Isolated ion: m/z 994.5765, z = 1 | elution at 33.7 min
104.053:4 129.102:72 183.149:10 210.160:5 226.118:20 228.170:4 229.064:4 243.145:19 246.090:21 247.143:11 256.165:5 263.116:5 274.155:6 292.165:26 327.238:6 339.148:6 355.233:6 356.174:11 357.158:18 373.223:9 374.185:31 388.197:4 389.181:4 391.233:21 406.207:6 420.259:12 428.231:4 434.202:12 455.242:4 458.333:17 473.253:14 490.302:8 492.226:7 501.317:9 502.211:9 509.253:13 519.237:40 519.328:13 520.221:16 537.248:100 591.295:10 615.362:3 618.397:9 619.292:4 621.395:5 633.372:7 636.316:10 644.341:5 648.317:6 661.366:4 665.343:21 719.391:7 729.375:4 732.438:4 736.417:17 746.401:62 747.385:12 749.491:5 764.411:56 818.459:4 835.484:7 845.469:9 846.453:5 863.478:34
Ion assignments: 104.053 = M immonium, 228.170 = KV internal, 243.145 = NK internal, 246.090 = b2, 292.165 = KY internal, 327.238 = KVV internal, 374.185 = b3, 391.233 = YKV internal, 406.207 = NKY internal, 420.259 = KYK internal, 458.333 = y4, 490.302 = YKVV internal, 509.253 = a4, 519.237 = b4-H2O, 519.328 = KYKV internal, 520.221 = b4-NH3, 537.248 = b4, 621.395 = y5, 648.317 = b5-NH3, 665.343 = b5, 736.417 = a6, 746.401 = b6-H2O, 747.385 = b6-NH3, 749.491 = y6, 764.411 = b6, 835.484 = a7, 845.469 = b7-H2O, 846.453 = b7-NH3, 863.478 = b7
Likeliest peptide: MNKYKVVL 98%
PTMs: none
Elemental formula: C46H79N11O11S
Theoretical neutral mass: 993.5681 Da
Mass error: +1.1 ppm
Explained intensity: 65%
Bonds covered: 6 of 7
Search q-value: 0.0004

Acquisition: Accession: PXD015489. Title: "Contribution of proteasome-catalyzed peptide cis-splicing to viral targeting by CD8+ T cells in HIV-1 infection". Organism of origin: Homo sapiens. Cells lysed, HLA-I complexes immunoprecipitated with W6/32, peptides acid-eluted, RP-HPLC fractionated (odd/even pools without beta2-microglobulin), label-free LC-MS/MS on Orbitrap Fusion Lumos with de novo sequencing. Sample details: strain: C8166; material: T cell line cells; treatment: uninfected; extract: HLA class I-bound peptides (W6/32 immunoprecipitation). No protease was used to prepare these peptides. The mass spectrometer was Orbitrap Fusion Lumos.